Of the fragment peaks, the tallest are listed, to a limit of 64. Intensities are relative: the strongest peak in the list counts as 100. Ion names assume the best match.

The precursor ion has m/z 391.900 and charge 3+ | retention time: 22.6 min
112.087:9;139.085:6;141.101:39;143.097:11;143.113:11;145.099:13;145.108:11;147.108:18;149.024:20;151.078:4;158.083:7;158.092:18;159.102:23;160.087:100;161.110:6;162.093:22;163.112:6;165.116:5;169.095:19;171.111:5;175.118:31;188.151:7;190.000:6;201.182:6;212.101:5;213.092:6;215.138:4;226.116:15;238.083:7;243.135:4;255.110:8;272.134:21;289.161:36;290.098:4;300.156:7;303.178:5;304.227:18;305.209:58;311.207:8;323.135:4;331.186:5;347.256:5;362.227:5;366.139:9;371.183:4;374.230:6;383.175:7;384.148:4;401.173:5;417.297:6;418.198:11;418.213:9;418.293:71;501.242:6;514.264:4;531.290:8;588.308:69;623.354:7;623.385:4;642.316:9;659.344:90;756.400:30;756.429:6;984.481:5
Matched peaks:
175.118	y1
289.161	y2
418.198	y3
531.290	y4
588.308	y5
659.344	y6
756.400	y7
418.293	b1
158.092	y1-NH3
272.134	y2-NH3
401.173	y3-NH3
514.264	y4-NH3
642.316	y6-NH3
141.101	internal-PA-CO
169.095	internal-PA
171.111	internal-GL
215.138	internal-LE-CO
226.116	internal-PAG
243.135	internal-LE
300.156	internal-GLE
112.087	Imm-R-NH3
305.209	tag ion
Sequences that fit:
1) (+304.21)-IPAGLENR, probability 0.99
Modifications: an iTRAQ 8-plex tag on the N-terminus
Molecular formula: C44[13C]7H88N15[15N]O15
Calculated mass: 1172.6820 Da
Bonds covered: 7 of 7
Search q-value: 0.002
Protein match: D-dopachrome decarboxylase (Ddt, O35215)
Residues: 15-22
Taxon: Mus musculus

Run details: The sample material stems from Mus musculus. Sample details: material: cultured fibroblast cells; time: 24 h treatment; medium: DMEM with 10% fetal bovine serum; mixed in run: normal NIH-3T3 and Ras-transformed NIH-3T3 cells treated with vehicle (DMSO), geldanamycin, PU-H71 or pochoxime A. The proteins were cleaved with trypsin. Mass spectrometer used: TripleTOF 5600.